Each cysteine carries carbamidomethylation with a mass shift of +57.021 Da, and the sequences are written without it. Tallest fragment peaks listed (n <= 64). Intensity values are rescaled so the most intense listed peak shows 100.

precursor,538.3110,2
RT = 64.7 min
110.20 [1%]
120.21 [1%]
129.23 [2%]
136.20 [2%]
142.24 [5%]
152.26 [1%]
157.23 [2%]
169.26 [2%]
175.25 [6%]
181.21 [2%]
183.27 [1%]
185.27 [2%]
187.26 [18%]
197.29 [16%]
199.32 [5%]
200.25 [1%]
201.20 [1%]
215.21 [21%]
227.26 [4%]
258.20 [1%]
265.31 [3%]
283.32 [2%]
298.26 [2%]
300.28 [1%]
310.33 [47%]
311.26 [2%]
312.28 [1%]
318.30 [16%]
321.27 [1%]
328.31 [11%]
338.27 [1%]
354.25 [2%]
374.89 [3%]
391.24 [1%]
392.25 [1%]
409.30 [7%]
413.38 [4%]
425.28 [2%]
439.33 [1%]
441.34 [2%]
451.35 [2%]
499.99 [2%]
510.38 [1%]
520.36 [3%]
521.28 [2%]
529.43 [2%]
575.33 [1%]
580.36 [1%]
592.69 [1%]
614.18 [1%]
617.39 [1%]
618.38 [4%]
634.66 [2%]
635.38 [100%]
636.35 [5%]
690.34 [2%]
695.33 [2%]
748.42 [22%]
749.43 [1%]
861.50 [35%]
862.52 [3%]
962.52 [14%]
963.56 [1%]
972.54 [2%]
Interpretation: ITLLPEAYR
Chance of being right: 99%
Modifications: none; Molecular formula: C50H82N12O14; Mass error: +0.1 ppm; Matched intensity: 80%; Bonds covered: 6 of 8; Source protein: Putative virion structural protein 8 (SPN3US_0081, G5DEH4); Residues: 241-249; Species: Salmonella phage; Observed mass: 1074.607 Da; Order not fixed by the main ion series: P5-E6, A7-Y8
Peak identities:
110.20 [1%] "?"
120.21 [1%] "?"
129.23 [2%] "?"
136.20 [2%] "?"
142.24 [5%] "?"
152.26 [1%] "?"
157.23 [2%] "?"
169.26 [2%] "?"
175.25 [6%] "y1"
181.21 [2%] "?"
183.27 [1%] "?"
185.27 [2%] "?"
187.26 [18%] "a2"
197.29 [16%] "b2-18"
199.32 [5%] "?"
200.25 [1%] "?"
201.20 [1%] "?"
215.21 [21%] "b2"
227.26 [4%] "?"
258.20 [1%] "?"
265.31 [3%] "?"
283.32 [2%] "?"
298.26 [2%] "?"
300.28 [1%] "?"
310.33 [47%] "b3-18"
311.26 [2%] "?"
312.28 [1%] "?"
318.30 [16%] "y5^2"
321.27 [1%] "?"
328.31 [11%] "b3"
338.27 [1%] "?"
354.25 [2%] "?"
374.89 [3%] "y6^2"
391.24 [1%] "?"
392.25 [1%] "?"
409.30 [7%] "y3"
413.38 [4%] "a4"
425.28 [2%] "?"
439.33 [1%] "?"
441.34 [2%] "?"
451.35 [2%] "?"
499.99 [2%] "?"
510.38 [1%] "?"
520.36 [3%] "?"
521.28 [2%] "?"
529.43 [2%] "?"
575.33 [1%] "?"
580.36 [1%] "?"
592.69 [1%] "?"
614.18 [1%] "?"
617.39 [1%] "?"
618.38 [4%] "y5-17"
634.66 [2%] "?"
635.38 [100%] "y5"
636.35 [5%] "y5 13C"
690.34 [2%] "?"
695.33 [2%] "?"
748.42 [22%] "y6"
749.43 [1%] "y6 13C"
861.50 [35%] "y7"
862.52 [3%] "y7 13C"
962.52 [14%] "y8"
963.56 [1%] "y8 13C"
972.54 [2%] "?"

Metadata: Sample organism: Salmonella phage SPN3US. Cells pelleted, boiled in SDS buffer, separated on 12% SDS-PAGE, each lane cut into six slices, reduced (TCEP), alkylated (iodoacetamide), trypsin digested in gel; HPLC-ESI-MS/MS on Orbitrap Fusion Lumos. Experimental condition: material: cells; medium: M9CA medium with glucose. Cleavage enzyme: trypsin. These spectra were measured on Orbitrap Fusion Lumos. The fragment scans are low resolution (about ±0.5 m/z).